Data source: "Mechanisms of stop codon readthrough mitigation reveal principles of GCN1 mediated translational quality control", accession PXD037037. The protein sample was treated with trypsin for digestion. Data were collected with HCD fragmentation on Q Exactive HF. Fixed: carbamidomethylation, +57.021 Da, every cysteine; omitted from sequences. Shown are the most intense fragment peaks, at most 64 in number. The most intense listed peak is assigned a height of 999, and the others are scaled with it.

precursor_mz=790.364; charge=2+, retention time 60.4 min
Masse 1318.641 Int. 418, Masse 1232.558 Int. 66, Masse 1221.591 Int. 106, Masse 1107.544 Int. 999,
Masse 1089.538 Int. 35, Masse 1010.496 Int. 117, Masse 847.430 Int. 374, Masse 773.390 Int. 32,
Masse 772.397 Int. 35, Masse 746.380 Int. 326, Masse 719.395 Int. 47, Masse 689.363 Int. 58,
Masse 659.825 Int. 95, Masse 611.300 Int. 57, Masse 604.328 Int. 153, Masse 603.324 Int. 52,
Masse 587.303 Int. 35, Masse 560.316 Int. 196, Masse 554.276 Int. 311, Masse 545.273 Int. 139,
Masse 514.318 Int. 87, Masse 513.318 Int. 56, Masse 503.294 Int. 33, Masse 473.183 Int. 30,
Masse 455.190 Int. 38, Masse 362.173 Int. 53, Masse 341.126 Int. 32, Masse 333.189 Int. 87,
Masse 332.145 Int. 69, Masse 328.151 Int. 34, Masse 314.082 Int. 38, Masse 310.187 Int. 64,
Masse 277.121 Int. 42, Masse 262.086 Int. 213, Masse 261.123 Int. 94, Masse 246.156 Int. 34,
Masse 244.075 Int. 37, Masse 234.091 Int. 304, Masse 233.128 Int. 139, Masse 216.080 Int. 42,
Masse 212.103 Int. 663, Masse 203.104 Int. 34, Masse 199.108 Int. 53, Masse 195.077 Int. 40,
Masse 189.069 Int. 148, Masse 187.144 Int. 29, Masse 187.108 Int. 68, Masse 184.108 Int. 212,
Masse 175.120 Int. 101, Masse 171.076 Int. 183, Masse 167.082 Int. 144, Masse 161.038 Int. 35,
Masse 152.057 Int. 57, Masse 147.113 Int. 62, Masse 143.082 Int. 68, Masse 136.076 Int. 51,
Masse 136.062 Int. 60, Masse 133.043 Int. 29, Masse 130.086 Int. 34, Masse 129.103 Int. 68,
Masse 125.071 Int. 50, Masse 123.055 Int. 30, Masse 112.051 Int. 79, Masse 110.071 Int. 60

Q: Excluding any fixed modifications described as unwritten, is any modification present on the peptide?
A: No, none to report.

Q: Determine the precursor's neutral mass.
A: A neutral mass of 1578.713 Da follows from (m/z − 1.00728) × 2.

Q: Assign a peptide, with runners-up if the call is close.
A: CTPNPYTGEGGISAR - 0.99

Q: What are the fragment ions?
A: 133.043 -> a(1)+; 136.076 -> immonium Y; 175.120 -> y(1)+; 184.108 -> int PN-CO; 199.108 -> int TP; 212.103 -> int PN; 233.128 -> int PY-CO; 234.091 -> a(2)+; 244.075 -> b(2)-H2O+; 246.156 -> y(2)+; 261.123 -> int PY; 262.086 -> b(2)+; 333.189 -> y(3)+; 341.126 -> b(3)-H2O+; 362.173 -> int PYT; 473.183 -> b(4)+; 503.294 -> y(5)+; 545.273 -> y(11)-H2O++; 554.276 -> y(11)++; 560.316 -> y(6)+; 611.300 -> y(12)++; 659.825 -> y(13)++; 689.363 -> y(7)+; 746.380 -> y(8)+; 847.430 -> y(9)+; 1010.496 -> y(10)+; 1089.538 -> y(11)-H2O+; 1107.544 -> y(11)+; 1221.591 -> y(12)+; 1318.641 -> y(13)+

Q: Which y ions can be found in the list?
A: y1, y2, y3, y5, y6, y7, y8, y9, y10, y11, y12 and y13.

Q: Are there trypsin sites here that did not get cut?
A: The peptide contains none.